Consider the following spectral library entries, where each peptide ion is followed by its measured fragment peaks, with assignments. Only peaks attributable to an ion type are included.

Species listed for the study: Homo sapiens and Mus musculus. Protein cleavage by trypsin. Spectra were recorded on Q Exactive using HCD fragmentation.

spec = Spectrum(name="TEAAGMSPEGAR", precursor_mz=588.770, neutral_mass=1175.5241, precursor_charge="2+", x=[231.098,203.103,804.369,946.444,302.135,616.306,875.401,303.177,529.274,747.352,115.087,185.093,175.119,284.123,143.082,355.164,430.193,201.087,412.184,373.171,543.226,345.180,200.103,104.054], h=[1000,712,641,624,568,486,378,333,292,172,110,109,58,55,48,43,40,40,37,37,34,34,31,28], annotation=["b2","a2","y8","y10","b3","y6","y9","y3","y5","y7","internal AA-CO","internal SP","y1","b3-H2O","internal AA","b4-H2O","b5","internal EA","b5-H2O","b4","b6-H2O","a4","internal AAG","M immonium"])
Confidence: firm, 99%

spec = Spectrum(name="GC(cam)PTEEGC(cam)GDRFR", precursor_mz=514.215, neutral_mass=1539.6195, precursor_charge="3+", x=[662.291,218.060,190.065,442.197,613.765,171.113,441.862,478.289,434.197,653.285,498.722,175.119,322.187,199.107,181.097,563.239,239.649,158.092,102.055], h=[1000,522,422,316,305,255,237,184,179,179,169,166,63,62,61,60,51,46,41], annotation=["y11++","b2","a2","y11+++ isotope","y10++","internal PT-CO","y11+++","y3","y7++","y11-H2O++","y8++","y1","y2","internal PT","internal PT-H2O","y9++","y3++","y1-NH3","E immonium"])
Confidence: firm, 99%

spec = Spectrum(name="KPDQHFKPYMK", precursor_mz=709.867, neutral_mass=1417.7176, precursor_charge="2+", x=[538.271,129.102,645.819,147.113,226.155,881.459,636.811,278.154,700.859,341.181,261.123,323.173,341.145,571.292], h=[1000,889,737,695,640,619,534,361,315,307,286,227,188,167], annotation=["y4","y1-H2O","y10++","y1","b2","b7","b10++","y2","precursor-H2O++","b3","y2-NH3","b3-H2O","internal PDQ","b9++"])
Confidence: firm, 99%